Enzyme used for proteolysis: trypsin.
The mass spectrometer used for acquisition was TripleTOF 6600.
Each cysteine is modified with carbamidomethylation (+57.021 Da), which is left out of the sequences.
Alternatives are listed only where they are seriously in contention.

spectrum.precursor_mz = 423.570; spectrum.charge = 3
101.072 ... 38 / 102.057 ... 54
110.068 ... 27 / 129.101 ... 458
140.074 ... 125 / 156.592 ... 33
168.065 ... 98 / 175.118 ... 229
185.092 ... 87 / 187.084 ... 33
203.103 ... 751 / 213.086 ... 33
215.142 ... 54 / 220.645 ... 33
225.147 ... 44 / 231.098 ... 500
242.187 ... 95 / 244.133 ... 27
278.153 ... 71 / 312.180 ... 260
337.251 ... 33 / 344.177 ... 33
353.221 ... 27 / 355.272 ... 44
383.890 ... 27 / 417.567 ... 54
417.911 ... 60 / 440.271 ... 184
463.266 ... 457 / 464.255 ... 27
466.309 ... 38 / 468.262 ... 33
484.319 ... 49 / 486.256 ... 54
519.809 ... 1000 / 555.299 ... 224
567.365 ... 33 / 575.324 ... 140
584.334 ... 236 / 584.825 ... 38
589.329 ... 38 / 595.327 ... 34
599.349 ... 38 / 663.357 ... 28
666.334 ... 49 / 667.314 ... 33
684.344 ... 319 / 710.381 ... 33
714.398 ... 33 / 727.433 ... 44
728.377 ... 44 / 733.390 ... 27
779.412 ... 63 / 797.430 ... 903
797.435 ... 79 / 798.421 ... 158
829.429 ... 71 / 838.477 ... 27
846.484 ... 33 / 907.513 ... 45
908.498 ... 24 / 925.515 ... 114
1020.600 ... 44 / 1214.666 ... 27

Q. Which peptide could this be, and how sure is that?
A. TELKLEDKHR
Confidence: almost certain

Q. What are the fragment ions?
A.
  519.809 y8(2+)
  797.430 y6
  203.103 a2
  231.098 b2
  463.266 y7(2+)
  684.344 y5
  312.180 y2
  584.334 y9(2+)
  175.118 y1
  555.299 y4
  440.271 y3
  575.324 y9-18(2+)
  925.515 y7
  242.187 internal LK
  829.429 b7
  278.153 y4(2+)
  779.412 y6-18
  417.567 prec-18(3+)
  486.256 internal KLED
  666.334 y5-18
  907.513 y7-18
  355.272 internal LKL
  1020.600 y8-18
  156.592 y2(2+)
  213.086 b2-18
  344.177 b3
  667.314 y5-17
  714.398 b6
  908.498 y7-17

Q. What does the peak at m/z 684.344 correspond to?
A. The ion y5 gives the peak at m/z 684.344; it corresponds to the last 5 residues (EDKHR), charge 1+.